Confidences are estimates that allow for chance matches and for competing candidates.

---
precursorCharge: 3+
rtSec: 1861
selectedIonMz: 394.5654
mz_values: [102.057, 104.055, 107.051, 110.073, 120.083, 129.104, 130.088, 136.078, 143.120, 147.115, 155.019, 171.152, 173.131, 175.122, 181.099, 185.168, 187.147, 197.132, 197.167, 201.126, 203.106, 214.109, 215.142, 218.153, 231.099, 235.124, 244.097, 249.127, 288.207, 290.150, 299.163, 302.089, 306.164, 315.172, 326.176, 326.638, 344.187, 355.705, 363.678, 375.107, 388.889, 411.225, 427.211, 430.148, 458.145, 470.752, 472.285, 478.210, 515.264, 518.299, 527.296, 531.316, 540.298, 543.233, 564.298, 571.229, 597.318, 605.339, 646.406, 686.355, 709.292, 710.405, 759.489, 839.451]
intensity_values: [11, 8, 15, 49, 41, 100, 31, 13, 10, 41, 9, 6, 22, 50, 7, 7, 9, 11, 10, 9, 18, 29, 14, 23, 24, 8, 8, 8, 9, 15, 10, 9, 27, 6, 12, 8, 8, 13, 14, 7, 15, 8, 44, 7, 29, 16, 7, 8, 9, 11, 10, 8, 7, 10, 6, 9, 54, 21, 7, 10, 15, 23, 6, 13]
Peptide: KLTEIGIHDR (99%)
Chemical formula: C51H88N16O16
Explained intensity: 36%
Backbone bonds with an ion: 9 of 9
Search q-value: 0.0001
Ion assignments:
102.06  immonium E
110.07  immonium H
175.12  y1
214.11  y3(2+)
290.15  y2
299.16  y5(2+)
326.18  internal LTE-H2O
344.19  internal LTE
355.71  y6(2+)
388.89  precursor-NH3(3+)
411.23  y7-H2O(2+)
427.21  y3
470.75  y8(2+)
472.29  b4
527.30  y9(2+)
540.30  y4
597.32  y5
710.41  y6
839.45  y7

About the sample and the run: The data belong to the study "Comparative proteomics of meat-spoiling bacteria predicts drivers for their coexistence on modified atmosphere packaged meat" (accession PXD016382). The protease used was trypsin. Precursors were fragmented using HCD; instrument: Q Exactive HF-X.